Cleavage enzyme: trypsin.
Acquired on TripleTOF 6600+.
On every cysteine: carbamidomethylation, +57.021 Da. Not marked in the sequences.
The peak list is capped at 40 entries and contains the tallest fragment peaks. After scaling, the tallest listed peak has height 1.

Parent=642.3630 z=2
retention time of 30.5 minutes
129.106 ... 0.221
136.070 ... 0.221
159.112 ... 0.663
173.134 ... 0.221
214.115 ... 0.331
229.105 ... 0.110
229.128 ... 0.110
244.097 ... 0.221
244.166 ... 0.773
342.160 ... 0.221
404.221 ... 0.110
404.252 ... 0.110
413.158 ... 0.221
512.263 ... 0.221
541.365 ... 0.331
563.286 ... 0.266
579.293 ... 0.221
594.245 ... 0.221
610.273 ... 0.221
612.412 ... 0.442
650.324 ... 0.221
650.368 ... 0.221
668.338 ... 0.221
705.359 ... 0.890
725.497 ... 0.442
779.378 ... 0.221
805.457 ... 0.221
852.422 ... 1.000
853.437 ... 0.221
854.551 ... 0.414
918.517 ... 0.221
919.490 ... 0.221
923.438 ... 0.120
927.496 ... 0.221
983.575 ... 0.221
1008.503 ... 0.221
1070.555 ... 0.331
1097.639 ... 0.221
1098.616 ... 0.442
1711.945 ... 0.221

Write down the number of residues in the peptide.
It has 12 residues.

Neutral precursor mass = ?
With 1.00728 as the proton mass, (m/z − 1.00728) × 2 = 1282.711 Da.

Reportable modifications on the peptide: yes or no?
No, none.

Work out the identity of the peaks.
159.11	a2
244.17	y2
541.37	y5
612.41	y6
725.50	y7
854.55	y8
927.50	b9
983.58	y9
1097.64	y10

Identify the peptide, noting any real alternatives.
{"SVNEELAALLPK": "99%"}